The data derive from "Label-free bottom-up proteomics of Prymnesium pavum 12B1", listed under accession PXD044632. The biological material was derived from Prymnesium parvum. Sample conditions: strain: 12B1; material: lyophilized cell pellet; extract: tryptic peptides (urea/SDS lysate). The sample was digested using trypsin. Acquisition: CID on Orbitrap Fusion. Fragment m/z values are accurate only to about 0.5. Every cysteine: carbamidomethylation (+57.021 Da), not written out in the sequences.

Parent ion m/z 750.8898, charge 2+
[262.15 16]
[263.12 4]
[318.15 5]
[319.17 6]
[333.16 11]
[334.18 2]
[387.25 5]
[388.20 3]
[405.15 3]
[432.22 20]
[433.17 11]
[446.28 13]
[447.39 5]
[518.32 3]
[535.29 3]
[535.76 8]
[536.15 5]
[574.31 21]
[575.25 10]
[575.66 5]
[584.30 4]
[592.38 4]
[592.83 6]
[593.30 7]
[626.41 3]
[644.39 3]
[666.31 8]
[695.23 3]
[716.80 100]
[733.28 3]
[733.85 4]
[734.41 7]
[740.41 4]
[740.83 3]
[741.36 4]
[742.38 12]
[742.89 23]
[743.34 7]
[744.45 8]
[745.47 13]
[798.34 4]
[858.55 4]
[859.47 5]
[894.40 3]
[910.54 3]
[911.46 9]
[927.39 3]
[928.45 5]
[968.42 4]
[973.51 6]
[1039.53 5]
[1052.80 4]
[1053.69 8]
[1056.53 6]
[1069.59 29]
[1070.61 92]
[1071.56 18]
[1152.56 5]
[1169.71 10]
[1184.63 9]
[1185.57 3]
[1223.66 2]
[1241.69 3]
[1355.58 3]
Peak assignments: 262.15 [y2], 333.16 [y3], 446.28 [y4], 574.31 [y6], 744.45 [y8], 858.55 [y9], 1069.59 [y11], 535.29 [y11^2], 592.38 [y12^2], 666.31 [y13^2], 318.15 [b3], 432.22 [b4], 927.39 [b9], 626.41 [b6-NH3], 740.41 [b7-NH3], 910.54 [b9-NH3], 447.39 [y4+i], 575.25 [y6+i]
Hits: {"LGFNPNNGIGALADK": "99%"}
Formula: C66H105N19O21; Calculated monoisotopic mass: 1499.7732 Da; Precursor mass error: -5.5 ppm; Cleavages seen: 9 of 14; Source protein: Isocitrate dehydrogenase (NADP(+)) (AB1Y20_004663, A0AB34IZW7); Location: 302-316; Organism: Prymnesium parvum; Stretches of unproven order: L1-G2, P5-N6, G8-I9, G10-A11, D14-K15